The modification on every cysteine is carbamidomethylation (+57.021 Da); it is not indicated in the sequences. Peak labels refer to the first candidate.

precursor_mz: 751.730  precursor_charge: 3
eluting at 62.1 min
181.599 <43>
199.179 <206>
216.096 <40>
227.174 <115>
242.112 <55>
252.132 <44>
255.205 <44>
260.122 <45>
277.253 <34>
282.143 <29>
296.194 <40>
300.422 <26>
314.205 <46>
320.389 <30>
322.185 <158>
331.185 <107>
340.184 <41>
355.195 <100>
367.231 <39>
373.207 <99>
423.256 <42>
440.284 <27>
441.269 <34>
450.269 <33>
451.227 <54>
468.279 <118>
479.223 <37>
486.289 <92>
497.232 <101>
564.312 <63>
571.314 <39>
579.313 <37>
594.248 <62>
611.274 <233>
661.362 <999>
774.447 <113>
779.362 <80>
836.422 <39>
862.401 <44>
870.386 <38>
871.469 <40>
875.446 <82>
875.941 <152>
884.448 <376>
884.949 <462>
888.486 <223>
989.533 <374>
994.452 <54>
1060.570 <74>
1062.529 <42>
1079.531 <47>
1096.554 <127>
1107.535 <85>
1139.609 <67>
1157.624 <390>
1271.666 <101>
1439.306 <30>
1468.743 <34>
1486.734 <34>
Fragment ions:
322.185,y2
451.227,y3
564.312,y4
661.362,y5
331.185,y5++
774.447,y6
888.486,y7
989.533,y8
1060.570,y9
1157.624,y10
579.313,y10++
1271.666,y11
884.448,y16++
227.174,b2
314.205,b3
486.289,b5
1096.554,b11
871.469,y7-NH3
1139.609,y10-H2O
1468.743,y13-H2O
875.446,y16-H2O++
875.941,y16-NH3++
296.194,b3-H2O
367.231,b4-H2O
468.279,b5-H2O
1079.531,b11-NH3
199.179,a2
216.096,int(SQ)
242.112,int(SAT-H2O)
260.122,int(SAT)
282.143,int(PPS)
340.184,int(PLQ[+0.9840])
373.207,int(LSAT)
497.232,int(PPSSQ)
611.274,int(PPSSQN)
884.949,y16++ iso1
Putative IDs:
* LLSATPPSSQNPATNIPLQ[+0.9840]FR (confident)
PTMs: deamidation on Q19 | Formula: C100H161N27O32 | Monoisotopic mass: 2252.1801 Da | Backbone bonds with an ion: 13 of 20 | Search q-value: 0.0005 | From protein: Neutrophilic granule protein (Ngp, O08692) | Residues: 50-70 | Precursor neutral mass: 2252.168 Da | Order not fixed by the main ion series: A4-T5, P6-Q10, F20-R21

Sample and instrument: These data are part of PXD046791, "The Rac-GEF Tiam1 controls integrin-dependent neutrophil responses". Origin (species): Mus musculus. The study asks how the Rac-GEF Tiam1 controls neutrophil adhesion, migration and effector responses. Proteins binding nucleotide-free GST-Rac1-G15A were pulled down from fMLP-stimulated wild type and Tiam1 knockout mouse neutrophils and identified by mass spectrometry. Sample conditions: material: neutrophils; treatment: fMLP; bait GST-Rac1-G15A; extract: GST-Rac1-G15A pull-down, high-pH reversed-phase fractions. The sample was digested using trypsin. The instrument was Orbitrap Fusion Lumos, and the fragmentation method was HCD.